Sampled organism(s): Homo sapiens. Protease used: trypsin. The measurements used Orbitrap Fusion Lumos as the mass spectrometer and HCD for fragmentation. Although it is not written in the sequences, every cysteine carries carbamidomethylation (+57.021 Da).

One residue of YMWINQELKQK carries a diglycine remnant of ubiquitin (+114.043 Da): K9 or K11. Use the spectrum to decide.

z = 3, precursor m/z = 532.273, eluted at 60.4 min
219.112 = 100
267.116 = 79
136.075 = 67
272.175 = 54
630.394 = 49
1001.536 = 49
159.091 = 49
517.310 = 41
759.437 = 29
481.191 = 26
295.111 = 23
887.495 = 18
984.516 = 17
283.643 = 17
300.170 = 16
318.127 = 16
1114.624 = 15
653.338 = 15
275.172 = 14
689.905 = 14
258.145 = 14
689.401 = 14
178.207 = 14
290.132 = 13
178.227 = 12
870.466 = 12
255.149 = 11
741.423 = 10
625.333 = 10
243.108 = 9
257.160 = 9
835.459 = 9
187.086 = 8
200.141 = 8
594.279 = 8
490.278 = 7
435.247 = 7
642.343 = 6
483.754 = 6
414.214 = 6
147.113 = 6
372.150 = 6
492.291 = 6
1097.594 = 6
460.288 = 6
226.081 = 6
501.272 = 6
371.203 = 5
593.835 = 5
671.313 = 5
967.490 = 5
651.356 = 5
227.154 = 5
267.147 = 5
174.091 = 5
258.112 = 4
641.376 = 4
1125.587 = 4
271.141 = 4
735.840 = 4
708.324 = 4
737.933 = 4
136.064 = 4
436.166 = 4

The residue carrying it is K9: YMWINQELK[GG]QK. With the modification on K9 there is a fit to y1 at 147.113 and y2 at 275.172; with it on K11 there is not.

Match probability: 0.99
Peak identities: 147.11 -> y1, 275.17 -> y2, 517.31 -> y3, 630.39 -> y4, 759.44 -> y5, 887.50 -> y6, 1001.54 -> y7, 501.27 -> y7++, 1114.62 -> y8, 295.11 -> b2, 481.19 -> b3, 594.28 -> b4, 708.32 -> b5, 257.16 -> y2-H2O, 258.15 -> y2-NH3, 741.42 -> y5-H2O, 870.47 -> y6-NH3, 435.25 -> y6-H2O++, 984.52 -> y7-NH3, 1097.59 -> y8-NH3, 642.34 -> y9-NH3++, 267.12 -> a2, 243.11 -> internal-NQ, 272.18 -> internal-WI-CO, 290.13 -> internal-MW-CO, 300.17 -> internal-WI, 318.13 -> internal-MW, 371.20 -> internal-K[GG]Q, 372.15 -> internal-NQE, 414.21 -> internal-WIN, 136.08 -> imm(Y), 159.09 -> imm(W)